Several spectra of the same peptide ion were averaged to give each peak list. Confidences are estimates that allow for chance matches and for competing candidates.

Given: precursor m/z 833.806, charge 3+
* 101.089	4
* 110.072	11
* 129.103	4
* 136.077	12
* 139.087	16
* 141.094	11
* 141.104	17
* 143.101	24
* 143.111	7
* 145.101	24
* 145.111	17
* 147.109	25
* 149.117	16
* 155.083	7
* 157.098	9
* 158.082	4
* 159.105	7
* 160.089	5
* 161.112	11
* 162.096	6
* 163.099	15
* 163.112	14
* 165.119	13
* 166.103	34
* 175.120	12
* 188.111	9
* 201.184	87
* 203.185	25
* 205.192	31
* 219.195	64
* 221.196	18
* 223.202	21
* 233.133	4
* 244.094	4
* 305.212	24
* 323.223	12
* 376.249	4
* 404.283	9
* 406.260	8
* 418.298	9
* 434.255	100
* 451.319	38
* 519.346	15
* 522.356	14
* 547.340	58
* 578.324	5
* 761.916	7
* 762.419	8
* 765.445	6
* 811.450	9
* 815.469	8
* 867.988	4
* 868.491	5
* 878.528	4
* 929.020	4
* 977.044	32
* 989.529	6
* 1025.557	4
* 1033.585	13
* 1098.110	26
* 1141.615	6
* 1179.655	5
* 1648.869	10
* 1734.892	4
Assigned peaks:
y1	451.319
y2	522.356
y4	765.445
y5	878.528
y13(2+)	815.469
y16(2+)	977.044
y17(2+)	1033.585
b1	434.255
b2	547.340
b7(2+)	578.324
b12(2+)	761.916
b13(2+)	811.450
b14(2+)	867.988
b16(2+)	989.529
a1	406.260
a2	519.346
cleaved tag	305.212
b12(2+)+i	762.419
b14(2+)+i	868.491
Proposed peptide: (+304.21)-ELPPEERPAAGAVINEAK(+304.21)
Probability: 0.99
Modified residues: an iTRAQ 8-plex tag on the N-terminus and an iTRAQ 8-plex tag on K18
Theoretical neutral mass: 2498.3954 Da
Backbone bonds with an ion: 9 of 17
From protein: Phenylalanine--tRNA ligase alpha subunit (pheS, P08312)
Position in protein: 47-64
Protein's organism: Escherichia coli

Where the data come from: Sample organism: Escherichia coli. The data were collected using HCD fragmentation.